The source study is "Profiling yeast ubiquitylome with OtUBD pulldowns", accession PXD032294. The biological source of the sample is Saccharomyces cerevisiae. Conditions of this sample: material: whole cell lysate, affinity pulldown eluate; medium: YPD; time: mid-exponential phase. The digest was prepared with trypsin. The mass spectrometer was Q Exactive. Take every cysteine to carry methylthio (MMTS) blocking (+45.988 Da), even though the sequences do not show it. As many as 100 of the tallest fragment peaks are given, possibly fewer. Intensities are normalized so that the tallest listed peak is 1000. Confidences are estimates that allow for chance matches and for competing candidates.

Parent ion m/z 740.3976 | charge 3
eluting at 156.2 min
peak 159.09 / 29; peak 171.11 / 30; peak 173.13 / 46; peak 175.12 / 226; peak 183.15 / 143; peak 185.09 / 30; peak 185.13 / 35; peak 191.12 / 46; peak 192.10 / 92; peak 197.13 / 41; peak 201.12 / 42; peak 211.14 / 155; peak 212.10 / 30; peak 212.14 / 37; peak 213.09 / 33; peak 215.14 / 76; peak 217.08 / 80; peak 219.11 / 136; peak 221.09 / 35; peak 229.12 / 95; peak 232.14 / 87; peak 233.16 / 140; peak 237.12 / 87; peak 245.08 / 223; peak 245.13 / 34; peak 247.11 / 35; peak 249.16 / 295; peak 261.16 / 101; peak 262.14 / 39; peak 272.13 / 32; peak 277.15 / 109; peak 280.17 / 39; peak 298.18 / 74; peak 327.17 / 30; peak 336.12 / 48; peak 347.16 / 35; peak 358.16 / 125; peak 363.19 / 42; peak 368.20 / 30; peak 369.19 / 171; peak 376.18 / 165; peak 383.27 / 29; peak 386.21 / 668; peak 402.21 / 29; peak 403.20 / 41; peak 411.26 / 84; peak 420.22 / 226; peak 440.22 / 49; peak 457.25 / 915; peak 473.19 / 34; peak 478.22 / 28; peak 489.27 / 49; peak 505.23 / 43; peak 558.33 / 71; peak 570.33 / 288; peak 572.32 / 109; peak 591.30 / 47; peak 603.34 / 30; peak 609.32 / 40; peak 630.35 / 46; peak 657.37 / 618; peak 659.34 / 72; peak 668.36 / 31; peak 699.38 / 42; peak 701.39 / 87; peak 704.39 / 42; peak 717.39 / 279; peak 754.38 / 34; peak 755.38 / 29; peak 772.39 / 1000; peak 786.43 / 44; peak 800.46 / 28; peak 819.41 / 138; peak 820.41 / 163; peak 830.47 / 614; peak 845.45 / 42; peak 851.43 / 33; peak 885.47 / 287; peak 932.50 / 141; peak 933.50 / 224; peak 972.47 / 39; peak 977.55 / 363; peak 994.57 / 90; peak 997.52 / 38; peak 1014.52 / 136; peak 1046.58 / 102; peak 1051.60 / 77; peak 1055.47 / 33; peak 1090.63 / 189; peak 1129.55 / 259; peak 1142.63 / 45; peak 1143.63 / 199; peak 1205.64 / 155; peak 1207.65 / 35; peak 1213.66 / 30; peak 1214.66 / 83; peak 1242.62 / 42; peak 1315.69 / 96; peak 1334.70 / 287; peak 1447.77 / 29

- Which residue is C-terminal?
  The residue is arginine (R).

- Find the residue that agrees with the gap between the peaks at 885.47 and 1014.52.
  The difference is 129.05, which corresponds to glutamate (E), residue mass 129.04.

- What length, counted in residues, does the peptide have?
  Length: 19 residues.

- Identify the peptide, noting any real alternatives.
    KYQPSIIFIDEIDSIAPNR (99%)

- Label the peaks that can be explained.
  - internal SI-CO, 173.13
- y1+, 175.12
- internal PS, 185.09
- internal IA, 185.13
- internal SI, 201.12
- internal PN, 212.10
- internal DE-CO, 217.08
- internal ID, 229.12
- internal IF-CO, 233.16
- internal DE, 245.08
- internal IF, 261.16
- y2-NH3+, 272.13
- y5-NH3++, 277.15
- internal PSI-H2O, 280.17
- internal PSI, 298.18
- internal IDE, 358.16
- y3-H2O+, 368.20
- y3-NH3+, 369.19
- internal FID, 376.18
- y3+, 386.21
- b3-H2O+, 402.21
- b3-NH3+, 403.20
- internal PSII, 411.26
- b3+, 420.22
- y4-NH3+, 440.22
- y4+, 457.25
- internal DEID, 473.19
- b8++, 489.27
- internal FIDE, 505.23
- internal PSIIF, 558.33
- y5+, 570.33
- b10++, 603.34
- y6+, 657.37
- b11-NH3++, 659.34
- b6-H2O+, 699.38
- b6+, 717.39
- y7-H2O+, 754.38
- y7-NH3+, 755.38
- y7+, 772.39
- b7+, 830.47
- y8+, 885.47
- b8+, 977.55
- y9+, 1014.52
- b9+, 1090.63
- y10+, 1129.55
- b10+, 1205.64
- y11+, 1242.62
- b11+, 1334.70
- b12+, 1447.77

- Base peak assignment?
  The peak at m/z 772.39 is assigned to y7+, which represents the last 7 residues (DSIAPNR), charge 1+.

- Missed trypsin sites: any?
  1 missed: after K1.